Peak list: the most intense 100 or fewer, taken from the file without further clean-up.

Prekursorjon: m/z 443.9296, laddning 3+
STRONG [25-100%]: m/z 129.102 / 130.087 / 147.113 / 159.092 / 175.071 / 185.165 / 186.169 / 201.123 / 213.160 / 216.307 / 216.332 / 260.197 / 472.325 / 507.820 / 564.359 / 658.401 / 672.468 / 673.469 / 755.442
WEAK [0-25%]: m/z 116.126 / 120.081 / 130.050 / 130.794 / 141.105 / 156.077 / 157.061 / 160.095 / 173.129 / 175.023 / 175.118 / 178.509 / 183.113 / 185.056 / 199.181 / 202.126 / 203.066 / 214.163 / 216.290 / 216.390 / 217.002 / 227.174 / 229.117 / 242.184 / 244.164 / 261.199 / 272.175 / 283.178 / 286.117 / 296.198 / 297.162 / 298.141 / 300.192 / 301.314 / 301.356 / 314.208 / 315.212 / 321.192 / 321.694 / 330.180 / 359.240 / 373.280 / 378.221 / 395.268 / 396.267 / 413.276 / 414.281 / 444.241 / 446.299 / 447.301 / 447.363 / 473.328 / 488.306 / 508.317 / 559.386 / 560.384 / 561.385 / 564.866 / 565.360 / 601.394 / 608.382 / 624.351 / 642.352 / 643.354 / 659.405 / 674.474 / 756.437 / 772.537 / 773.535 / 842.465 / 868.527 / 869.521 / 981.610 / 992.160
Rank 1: DSLGRTVLDILK
Confidence: high, 99%
Elemental formula: C58H104N16O19 | Calculated monoisotopic mass: 1328.7664 Da | Precursor error: +0.5 ppm | Share of listed intensity explained: 23% | Backbone bonds with an ion: 7 of 11 | Protein: Ankyrin repeat and sterile alpha motif domain-containing protein 1B (Anks1b, Q8BIZ1) | Protein positions: 256-267 | Species: Mus musculus | Measured neutral mass: 1328.767 Da
Peak labels:
129.102  y(1)-H2O+
130.087  y(1)-NH3+
147.113  y(1)+
175.071  a(2)+
185.056  b(2)-H2O+
203.066  b(2)+
242.184  y(2)-H2O+
260.197  y(2)+
261.199  y(2)+ isotope
296.198  TVL-H2O internal
298.141  b(3)-H2O+
314.208  TVL internal
373.280  y(3)+
488.306  y(4)+
507.820  y(9)++
508.317  y(9)++ isotope
564.359  y(10)++
601.394  y(5)+
842.465  b(8)+

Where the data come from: The sample was prepared from Mus musculus. Conditions of this sample: strain: C57BL/10J; extract: SDS lysate, MED FASP LysC and trypsin digest. The protein sample was treated with trypsin for digestion. Mass spectrometer Q Exactive HF, fragmentation HCD.